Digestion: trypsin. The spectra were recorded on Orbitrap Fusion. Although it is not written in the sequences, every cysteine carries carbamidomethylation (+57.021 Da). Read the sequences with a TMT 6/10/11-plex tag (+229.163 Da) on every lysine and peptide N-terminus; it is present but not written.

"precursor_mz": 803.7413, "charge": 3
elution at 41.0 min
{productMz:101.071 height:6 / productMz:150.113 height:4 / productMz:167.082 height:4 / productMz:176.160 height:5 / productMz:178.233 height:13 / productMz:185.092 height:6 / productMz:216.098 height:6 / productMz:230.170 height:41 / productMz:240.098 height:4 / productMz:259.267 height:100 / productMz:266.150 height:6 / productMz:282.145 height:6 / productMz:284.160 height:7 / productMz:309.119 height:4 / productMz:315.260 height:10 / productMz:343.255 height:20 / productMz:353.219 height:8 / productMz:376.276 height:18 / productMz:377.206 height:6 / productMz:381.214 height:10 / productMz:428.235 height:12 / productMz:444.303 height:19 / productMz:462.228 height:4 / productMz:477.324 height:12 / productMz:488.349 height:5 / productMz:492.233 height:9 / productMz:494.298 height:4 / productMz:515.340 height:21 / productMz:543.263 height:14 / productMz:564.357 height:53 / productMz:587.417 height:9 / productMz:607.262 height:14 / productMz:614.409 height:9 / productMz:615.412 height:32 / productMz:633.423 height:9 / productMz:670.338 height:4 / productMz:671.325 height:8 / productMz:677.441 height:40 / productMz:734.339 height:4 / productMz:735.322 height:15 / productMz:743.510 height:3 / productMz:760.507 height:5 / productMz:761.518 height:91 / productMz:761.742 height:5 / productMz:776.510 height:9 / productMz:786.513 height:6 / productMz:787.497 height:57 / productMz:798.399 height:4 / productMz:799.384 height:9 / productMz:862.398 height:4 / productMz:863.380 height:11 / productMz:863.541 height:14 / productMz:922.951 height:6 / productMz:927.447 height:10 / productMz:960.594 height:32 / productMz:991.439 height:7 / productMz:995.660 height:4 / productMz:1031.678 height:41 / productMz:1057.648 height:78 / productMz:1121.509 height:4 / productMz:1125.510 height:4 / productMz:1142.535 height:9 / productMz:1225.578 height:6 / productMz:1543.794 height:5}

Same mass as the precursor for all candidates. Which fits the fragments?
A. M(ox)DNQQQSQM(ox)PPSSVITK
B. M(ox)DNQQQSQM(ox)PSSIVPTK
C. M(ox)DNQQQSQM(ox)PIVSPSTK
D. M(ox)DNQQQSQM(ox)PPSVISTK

M(ox)DNQQQSQM(ox)PPSVISTK, listed as D.

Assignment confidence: confident
Peaks accounted for: y8 at 1057.648, y3 at 564.357, intact tag at 230.170, y4 at 677.441, y7 at 960.594, y1 at 376.276, y6 at 863.541, y2 at 477.324, b2-CH4SO at 428.235, int. PPSV at 381.214, y5 at 776.510, b2 at 492.233, int. PSV at 284.160, Imm-Q at 101.071, int. PPS at 282.145, int. PSV-H2O at 266.150, b1 at 377.206, int. PPSVI at 494.298, b4 at 734.339, b4-CH4SO at 670.338, b5 at 862.398, b5-CH4SO at 798.399